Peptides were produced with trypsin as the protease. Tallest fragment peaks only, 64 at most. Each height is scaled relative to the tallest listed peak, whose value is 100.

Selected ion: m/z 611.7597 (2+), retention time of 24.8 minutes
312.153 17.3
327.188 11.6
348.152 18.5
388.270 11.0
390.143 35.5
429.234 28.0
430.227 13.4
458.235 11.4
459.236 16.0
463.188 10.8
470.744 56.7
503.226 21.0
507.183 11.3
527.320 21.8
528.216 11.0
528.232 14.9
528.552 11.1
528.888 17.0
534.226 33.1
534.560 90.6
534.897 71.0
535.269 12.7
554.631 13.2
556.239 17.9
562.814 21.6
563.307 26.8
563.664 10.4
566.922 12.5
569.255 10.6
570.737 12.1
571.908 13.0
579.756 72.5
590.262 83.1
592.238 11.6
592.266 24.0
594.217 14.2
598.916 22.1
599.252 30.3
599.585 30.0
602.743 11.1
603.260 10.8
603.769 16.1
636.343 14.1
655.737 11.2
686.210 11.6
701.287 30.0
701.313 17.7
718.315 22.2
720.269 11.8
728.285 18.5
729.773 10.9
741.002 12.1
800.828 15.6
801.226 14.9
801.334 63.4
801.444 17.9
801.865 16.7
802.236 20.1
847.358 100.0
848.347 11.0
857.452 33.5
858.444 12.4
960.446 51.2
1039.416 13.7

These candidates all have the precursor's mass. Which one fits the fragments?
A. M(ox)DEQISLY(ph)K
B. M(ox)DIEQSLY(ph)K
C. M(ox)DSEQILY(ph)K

B = M(ox)DIEQSLY(ph)K.

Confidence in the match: very high, 99%
What each peak is: 390.143 -> y2, 503.226 -> y3, 590.262 -> y4, 718.315 -> y5, 847.358 -> y6, 960.446 -> y7, 701.287 -> y5-17, 312.153 -> b3-64, 569.255 -> b5-64, 579.756 -> precursor-64^2, 602.743 -> precursor-18^2